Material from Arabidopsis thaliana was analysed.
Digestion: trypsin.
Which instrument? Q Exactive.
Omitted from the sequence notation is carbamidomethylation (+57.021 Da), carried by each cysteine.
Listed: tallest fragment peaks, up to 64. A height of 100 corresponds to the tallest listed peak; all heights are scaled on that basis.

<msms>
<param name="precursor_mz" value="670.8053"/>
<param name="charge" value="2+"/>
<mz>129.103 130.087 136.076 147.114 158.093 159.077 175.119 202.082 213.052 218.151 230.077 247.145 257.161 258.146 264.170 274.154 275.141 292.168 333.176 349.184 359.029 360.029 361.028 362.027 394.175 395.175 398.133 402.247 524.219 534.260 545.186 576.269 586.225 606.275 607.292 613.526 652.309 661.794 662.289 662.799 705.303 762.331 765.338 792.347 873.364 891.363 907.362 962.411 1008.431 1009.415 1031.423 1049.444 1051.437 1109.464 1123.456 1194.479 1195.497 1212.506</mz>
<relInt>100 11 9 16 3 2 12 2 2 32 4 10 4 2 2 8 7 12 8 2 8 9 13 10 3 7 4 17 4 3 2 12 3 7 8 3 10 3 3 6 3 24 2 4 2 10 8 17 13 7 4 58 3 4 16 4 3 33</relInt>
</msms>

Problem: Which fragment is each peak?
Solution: 129.103: y1-H2O, 130.087: y1-NH3, 136.076: immonium Y, 147.114: y1, 159.077: int(SA), 218.151: y2, 264.170: a2, 274.154: b2-H2O, 275.141: b2-NH3, 292.168: b2, 333.176: y3, 576.269: y5, 661.794: precursor-H2O^2, 662.289: precursor-NH3^2, 705.303: y6, 762.331: y7, 765.338: b7, 873.364: y8-H2O, 891.363: y8, 962.411: y9, 1008.431: b9, 1031.423: y10-H2O, 1049.444: y10, 1123.456: b10, 1194.479: b11, 1195.497: y11-NH3, 1212.506: y11

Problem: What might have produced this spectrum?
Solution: KYSAEGENEDAK [firm]

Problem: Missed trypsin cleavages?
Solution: Total missed: 1 (after K1).

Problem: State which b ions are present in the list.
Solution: b2, b7, b9, b10 and b11.

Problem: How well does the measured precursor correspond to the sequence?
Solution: Referenced to the computed m/z of 670.8019, the error is +5.1 ppm.